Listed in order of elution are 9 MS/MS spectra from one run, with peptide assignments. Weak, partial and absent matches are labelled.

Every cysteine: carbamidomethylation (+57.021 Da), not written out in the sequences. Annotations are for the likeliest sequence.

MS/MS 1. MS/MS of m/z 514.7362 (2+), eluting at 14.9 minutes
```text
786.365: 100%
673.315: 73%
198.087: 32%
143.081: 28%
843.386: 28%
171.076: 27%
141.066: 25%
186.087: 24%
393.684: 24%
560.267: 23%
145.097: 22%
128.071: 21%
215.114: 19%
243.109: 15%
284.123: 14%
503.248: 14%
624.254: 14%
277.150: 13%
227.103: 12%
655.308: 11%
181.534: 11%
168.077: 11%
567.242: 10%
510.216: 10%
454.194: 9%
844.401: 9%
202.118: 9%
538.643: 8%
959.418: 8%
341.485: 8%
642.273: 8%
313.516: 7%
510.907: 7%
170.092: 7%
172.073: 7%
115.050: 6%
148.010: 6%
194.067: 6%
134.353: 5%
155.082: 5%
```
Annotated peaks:
- y5, 503.248
- y6, 560.267
- y7, 673.315
- y8, 786.365
- y8^2+, 393.684
- y9, 843.386
- b2, 115.050
- b3, 186.087
- b4, 243.109
- y7-H2O, 655.308
- b3-H2O, 168.077
- a4, 215.114
- internal-GP[Oxidation]-CO, 143.081
- internal-GP[Oxidation], 171.076
- internal-P[Oxidation]P[Oxidation], 227.103
- internal-GP[Oxidation]P[Oxidation], 284.123
Putative peptide: GGAGP[Oxidation]P[Oxidation]GP[Oxidation]EGGK 0.75

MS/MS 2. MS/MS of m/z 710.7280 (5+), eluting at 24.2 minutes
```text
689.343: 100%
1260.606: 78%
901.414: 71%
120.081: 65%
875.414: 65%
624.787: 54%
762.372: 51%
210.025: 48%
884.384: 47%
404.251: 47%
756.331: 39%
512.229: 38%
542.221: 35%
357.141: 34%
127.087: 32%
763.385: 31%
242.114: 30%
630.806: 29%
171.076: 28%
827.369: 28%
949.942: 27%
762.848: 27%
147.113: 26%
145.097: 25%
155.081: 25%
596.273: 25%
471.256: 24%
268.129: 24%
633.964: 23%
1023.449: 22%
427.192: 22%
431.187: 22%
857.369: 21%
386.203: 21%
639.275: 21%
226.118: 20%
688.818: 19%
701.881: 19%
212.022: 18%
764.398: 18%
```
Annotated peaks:
- y1, 147.113
- y4, 404.251
- y7, 689.343
- y9, 875.414
- y20^2+, 949.942
- b3, 242.114
- b8, 756.331
- b9, 827.369
- b10, 884.384
- b14^2+, 624.787
- b16^2+, 688.818
- internal-AGP, 226.118
- internal-GPP[Oxidation], 268.129
- internal-AP[Oxidation]GD, 357.141
- internal-AKGE, 386.203
- internal-P[Oxidation]GADGQ, 542.221
- F immonium, 120.081
Putative peptide: GAP[Oxidation]GDRGEAGPP[Oxidation]GPAGFAGP[Oxidation]P[Oxidation]GADGQP[Oxidation]GAKGEP[Oxidation]GDTGVK 0.30

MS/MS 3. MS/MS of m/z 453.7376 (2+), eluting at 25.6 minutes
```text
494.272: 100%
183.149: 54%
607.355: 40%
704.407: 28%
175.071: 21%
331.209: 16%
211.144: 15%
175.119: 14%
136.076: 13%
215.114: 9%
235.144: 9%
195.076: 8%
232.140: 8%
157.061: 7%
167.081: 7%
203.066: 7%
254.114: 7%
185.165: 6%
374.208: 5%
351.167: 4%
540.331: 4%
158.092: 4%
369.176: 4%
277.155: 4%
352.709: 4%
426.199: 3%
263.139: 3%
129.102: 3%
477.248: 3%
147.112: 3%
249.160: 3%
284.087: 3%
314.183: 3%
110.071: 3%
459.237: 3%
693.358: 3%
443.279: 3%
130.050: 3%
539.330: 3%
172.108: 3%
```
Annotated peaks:
- y1, 175.119
- y2, 232.140
- y3, 331.209
- y4, 494.272
- y5, 607.355
- y6, 704.407
- y6^2+, 352.709
- b2, 203.066
- y1-NH3, 158.092
- y2-NH3, 215.114
- y3-NH3, 314.183
- y4-NH3, 477.248
- a2, 175.071
- internal-PI-CO, 183.149
- internal-PI, 211.144
- internal-YV-CO, 235.144
- internal-IY-CO, 249.160
- internal-YV, 263.139
- internal-IY, 277.155
- internal-PIY, 374.208
- Y immonium, 136.076
Putative peptide: [Formyl]-SSPIYVGR 0.60; else SS[Formyl]PIYVGR 0.15; else S[Formyl]SPIYVGR 0.15
These differ only in where the modification sits.

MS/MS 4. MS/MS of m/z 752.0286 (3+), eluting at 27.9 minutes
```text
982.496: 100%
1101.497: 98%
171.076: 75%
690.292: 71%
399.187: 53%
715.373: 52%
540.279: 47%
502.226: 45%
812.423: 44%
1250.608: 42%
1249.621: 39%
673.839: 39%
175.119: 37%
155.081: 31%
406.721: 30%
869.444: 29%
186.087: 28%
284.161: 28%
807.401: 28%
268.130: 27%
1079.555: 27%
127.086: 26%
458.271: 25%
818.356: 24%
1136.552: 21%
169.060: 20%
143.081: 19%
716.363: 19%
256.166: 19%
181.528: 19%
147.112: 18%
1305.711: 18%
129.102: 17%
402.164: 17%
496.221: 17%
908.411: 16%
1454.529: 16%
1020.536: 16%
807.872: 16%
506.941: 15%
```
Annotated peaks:
- y1, 175.119
- y4, 458.271
- y7, 715.373
- y8, 812.423
- y8^2+, 406.721
- y9, 869.444
- y10, 982.496
- y11, 1079.555
- y11^2+, 540.279
- y13, 1249.621
- y14^2+, 673.839
- y17^2+, 807.401
- b2, 186.087
- b10, 908.411
- b2-NH3, 169.060
- b12-NH3, 1101.497
- internal-GP-CO, 127.086
- internal-P[Oxidation]G-CO, 143.081
- internal-GP, 155.081
- internal-P[Oxidation]G, 171.076
- internal-GPP[Oxidation], 268.130
- internal-P[Oxidation]GI, 284.161
- internal-P[Oxidation]GID, 399.187
Putative peptide: GQP[Oxidation]GIDGPP[Oxidation]GPP[Oxidation]GPP[Oxidation]GPP[Oxidation]GSP[Oxidation]GLR 0.70

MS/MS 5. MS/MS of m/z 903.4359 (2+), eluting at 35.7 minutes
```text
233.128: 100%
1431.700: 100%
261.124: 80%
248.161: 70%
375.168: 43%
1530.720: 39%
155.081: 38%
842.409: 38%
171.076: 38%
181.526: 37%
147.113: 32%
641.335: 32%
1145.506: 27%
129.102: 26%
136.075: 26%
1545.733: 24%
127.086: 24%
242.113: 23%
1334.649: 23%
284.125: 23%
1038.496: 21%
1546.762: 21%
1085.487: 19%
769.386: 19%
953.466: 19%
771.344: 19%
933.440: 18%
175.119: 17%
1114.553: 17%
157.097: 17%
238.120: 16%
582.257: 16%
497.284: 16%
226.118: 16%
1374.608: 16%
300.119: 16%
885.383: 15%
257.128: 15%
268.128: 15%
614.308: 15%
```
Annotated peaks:
- y1, 147.113
- y2, 248.161
- y12, 1334.649
- y13, 1431.700
- y14, 1545.733
- b2, 261.124
- b3, 375.168
- b8, 933.440
- b10, 1145.506
- y1-H2O, 129.102
- b14-NH3^2+, 771.344
- a2, 233.128
- internal-GV, 157.097
- internal-PDA, 284.125
- Y immonium, 136.075
Putative peptide: PYNPSMSRPDAWGVTK 0.90
Theoretical neutral mass: 1804.8567 Da
Order not fixed by the main ion series: P1-Y2, S5-R8, P9-D10, A11-V14

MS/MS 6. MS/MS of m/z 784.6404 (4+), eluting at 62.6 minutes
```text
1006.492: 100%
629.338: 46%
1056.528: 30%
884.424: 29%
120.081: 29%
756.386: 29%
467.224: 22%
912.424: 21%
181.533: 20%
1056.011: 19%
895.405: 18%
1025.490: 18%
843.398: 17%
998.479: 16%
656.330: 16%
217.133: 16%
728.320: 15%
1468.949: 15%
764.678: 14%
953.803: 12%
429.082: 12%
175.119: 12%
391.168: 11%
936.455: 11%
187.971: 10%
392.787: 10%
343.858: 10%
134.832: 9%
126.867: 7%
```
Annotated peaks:
- y1, 175.119
- y6, 629.338
- y11^2+, 656.330
- y15^2+, 884.424
- y17^2+, 1006.492
- y18^2+, 1056.011
- b5, 467.224
- b9, 912.424
- b10, 1025.490
- b9-NH3, 895.405
- F immonium, 120.081
Putative peptide: PSPGQPSNFIVPFQEQAWQRPDGQPATR 0.90
Theoretical neutral mass: 3134.5322 Da
Order not fixed by the main ion series: P1-Q5, P6-F9, P12-F13, Q14-A17, W18-D22, G23-T27

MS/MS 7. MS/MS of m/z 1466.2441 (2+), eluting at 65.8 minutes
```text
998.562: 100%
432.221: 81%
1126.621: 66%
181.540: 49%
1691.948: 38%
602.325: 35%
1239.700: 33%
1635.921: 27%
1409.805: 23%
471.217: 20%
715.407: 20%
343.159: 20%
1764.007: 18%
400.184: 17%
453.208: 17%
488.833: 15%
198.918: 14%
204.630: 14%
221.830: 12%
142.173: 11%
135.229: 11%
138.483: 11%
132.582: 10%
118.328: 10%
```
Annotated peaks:
- y4, 432.221
- y6, 602.325
- y7, 715.407
- y10, 998.562
- y12, 1126.621
- y13, 1239.700
- y15, 1409.805
- y18, 1691.948
- internal-P[Oxidation]GTA, 343.159
- internal-P[Oxidation]GTAG, 400.184
- internal-P[Oxidation]GTAGA, 471.217
Putative peptide: GPSGEP[Oxidation]GTAGAP[Oxidation]GTAGPQGLLGAP[Oxidation]GILGLP[Oxidation]GSR 0.35

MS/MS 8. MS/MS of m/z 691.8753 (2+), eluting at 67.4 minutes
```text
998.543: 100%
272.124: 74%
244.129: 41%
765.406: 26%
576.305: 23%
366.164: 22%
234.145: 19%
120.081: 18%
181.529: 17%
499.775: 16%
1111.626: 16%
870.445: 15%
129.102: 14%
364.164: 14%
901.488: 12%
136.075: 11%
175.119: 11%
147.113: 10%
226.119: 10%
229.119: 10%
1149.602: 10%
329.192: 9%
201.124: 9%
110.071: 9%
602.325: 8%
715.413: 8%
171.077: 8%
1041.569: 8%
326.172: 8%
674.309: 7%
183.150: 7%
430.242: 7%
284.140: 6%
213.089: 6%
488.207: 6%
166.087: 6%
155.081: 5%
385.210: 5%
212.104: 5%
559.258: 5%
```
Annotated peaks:
- y1, 147.113
- y2, 234.145
- y5, 602.325
- y6, 715.413
- y7, 901.488
- y8, 998.543
- y8^2+, 499.775
- y9, 1111.626
- b3, 272.124
- b4, 385.210
- b10, 1149.602
- y1-H2O, 129.102
- a3, 244.129
- internal-PD, 213.089
- internal-PW, 284.140
- internal-PWLRPD, 765.406
Putative peptide: [Formyl]-SGVLPWLRPDSK 0.50; else S[Formyl]GVLPWLRPDSK 0.35
These differ only in where the modification sits.

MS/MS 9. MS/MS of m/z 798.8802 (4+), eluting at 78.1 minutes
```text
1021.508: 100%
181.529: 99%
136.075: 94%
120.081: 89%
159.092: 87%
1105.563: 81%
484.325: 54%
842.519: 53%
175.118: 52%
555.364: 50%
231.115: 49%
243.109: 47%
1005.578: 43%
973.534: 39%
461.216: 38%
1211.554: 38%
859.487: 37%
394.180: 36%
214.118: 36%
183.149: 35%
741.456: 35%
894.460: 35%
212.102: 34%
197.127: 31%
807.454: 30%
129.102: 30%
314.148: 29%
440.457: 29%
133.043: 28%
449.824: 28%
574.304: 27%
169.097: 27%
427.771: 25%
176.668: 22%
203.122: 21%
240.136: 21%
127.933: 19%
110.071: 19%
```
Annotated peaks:
- y1, 175.118
- y4, 484.325
- y5, 555.364
- y7, 741.456
- y8, 842.519
- y9, 1005.578
- b2, 243.109
- b3, 314.148
- b4, 461.216
- b5, 574.304
- F immonium, 120.081
- Y immonium, 136.075
Putative peptide: NQAFIEMNTEEAANTM[Oxidation]VNYYTSVAPVLR 0.50; else NQAFIEM[Oxidation]NTEEAANTMVNYYTSVAPVLR 0.40
These differ only in where the modification sits.

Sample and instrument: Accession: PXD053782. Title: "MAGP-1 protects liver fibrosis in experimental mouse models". The sample was sourced from Mus musculus. Experimental condition: material: liver extracellular matrix scaffold; genotype: wild type (Mfap2+/+ littermate); treatment: carbon tetrachloride (CCl4) injection; time: 8 weeks of CCl4; extract: decellularized insoluble matrix, in-solution digest. For digestion, trypsin was used. Instrument: LTQ Orbitrap Elite, HCD.